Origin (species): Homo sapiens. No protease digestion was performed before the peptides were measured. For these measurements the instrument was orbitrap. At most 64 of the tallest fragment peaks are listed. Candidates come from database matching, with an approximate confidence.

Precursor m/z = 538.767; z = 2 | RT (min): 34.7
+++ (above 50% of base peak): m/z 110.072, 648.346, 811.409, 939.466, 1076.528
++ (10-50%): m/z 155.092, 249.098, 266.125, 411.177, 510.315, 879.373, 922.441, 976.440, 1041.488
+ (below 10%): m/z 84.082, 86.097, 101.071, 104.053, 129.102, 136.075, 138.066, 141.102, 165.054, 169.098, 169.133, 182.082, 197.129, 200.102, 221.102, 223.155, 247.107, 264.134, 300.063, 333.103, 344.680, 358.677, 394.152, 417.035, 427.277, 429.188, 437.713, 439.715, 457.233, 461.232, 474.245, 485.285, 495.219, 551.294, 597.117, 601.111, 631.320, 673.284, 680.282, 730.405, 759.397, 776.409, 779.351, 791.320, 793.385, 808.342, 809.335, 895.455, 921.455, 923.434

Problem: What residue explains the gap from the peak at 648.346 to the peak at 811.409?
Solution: For a gap of 163.063, the match is tyrosine (Y), with residue mass 163.063.

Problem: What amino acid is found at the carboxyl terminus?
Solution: Tyrosine [Y].

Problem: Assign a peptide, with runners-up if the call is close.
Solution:
1) HQYPGRGVY	99%

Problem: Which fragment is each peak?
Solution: 182.082 y1 | 551.294 y5 | 648.346 y6 | 811.409 y7 | 939.466 y8 | 266.125 b2 | 429.188 b3 | 895.455 b8 | 631.320 y6-NH3 | 922.441 y8-NH3 | 249.098 b2-NH3 | 411.177 b3-H2O | 779.351 b7-NH3 | 439.715 b8-NH3++ | 1076.528 parent | 474.245 internal-YPGR | 101.071 imm. Q | 110.072 imm. H | 136.075 imm. Y

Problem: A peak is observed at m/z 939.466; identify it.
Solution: What appears at m/z 939.466 is y8, namely the last 8 residues (QYPGRGVY), charge 1+.